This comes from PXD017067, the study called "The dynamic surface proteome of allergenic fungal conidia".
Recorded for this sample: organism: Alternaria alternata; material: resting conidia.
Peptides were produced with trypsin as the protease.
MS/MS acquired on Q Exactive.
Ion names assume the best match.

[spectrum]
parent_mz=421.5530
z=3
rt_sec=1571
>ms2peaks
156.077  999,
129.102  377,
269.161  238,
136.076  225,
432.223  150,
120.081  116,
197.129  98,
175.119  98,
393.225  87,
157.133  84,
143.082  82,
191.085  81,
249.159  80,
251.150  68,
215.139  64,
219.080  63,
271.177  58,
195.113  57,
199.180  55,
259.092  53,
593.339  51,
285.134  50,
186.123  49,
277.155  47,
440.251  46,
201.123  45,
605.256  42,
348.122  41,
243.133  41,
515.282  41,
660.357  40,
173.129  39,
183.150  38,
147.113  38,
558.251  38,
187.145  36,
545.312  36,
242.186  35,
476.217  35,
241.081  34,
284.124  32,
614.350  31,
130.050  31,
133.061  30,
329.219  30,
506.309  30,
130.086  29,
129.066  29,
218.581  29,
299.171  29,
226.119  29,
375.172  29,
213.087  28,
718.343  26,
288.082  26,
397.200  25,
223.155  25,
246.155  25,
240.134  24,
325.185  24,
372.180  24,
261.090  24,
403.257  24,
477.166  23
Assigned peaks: 156.077 = y1+; 269.161 = y2+; 432.223 = y3+; 545.312 = y4+; 242.186 = b2+; 329.219 = b3+; 718.343 = b6+; 251.150 = y2-H2O+; 348.122 = int(SME); 476.217 = int(KSME); 477.166 = int(SMEE); 136.076 = immonium Y
Proposed peptides:
- IKSMEEIYLH - 0.99
Mods: none
Chemical formula: C57H91N13O17S
Mass error: -0.4 ppm
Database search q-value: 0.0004
Precursor neutral mass: 1261.637 Da
Specificity: one end was not made by the enzyme